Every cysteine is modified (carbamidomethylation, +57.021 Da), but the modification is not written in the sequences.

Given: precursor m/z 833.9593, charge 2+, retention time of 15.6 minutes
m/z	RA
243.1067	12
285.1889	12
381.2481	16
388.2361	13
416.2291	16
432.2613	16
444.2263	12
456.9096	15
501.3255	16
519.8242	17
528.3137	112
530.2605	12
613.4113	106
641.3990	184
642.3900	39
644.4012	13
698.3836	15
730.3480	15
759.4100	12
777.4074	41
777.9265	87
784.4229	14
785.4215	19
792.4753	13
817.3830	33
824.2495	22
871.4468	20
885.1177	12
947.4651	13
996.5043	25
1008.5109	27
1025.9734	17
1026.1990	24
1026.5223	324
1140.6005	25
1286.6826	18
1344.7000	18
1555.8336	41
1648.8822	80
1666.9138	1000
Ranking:
  IPIGFIPLGQTSSLSH (0.90)
PTMs: none
Calculated mass: 1665.9090 Da
Share of listed intensity explained: 69%
Bond coverage: 6 of 15
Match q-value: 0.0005
Protein: Acylglycerol kinase, mitochondrial (Agk, Q9ESW4)
Neutral mass: 1665.904 Da
Peptide ends: one end was not made by the enzyme
Order not shown by the fragments: P2-G4, P7-T11, S12-L14, S15-H16
Matched peaks: p at 1666.9138; y10 at 1026.5223; b6 at 641.3990; b5 at 528.3137; y15²⁺ at 777.4074; y10-H2O at 1008.5109; y12 at 1286.6826; b4 at 381.2481; y2 at 243.1067; y5 at 530.2605

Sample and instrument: Taxonomy: Mus musculus. The sample: material: sperm; genotype: wild type; extract: urea lysate, trypsin digest. Digestion protease: trypsin. Recorded on timsTOF Pro.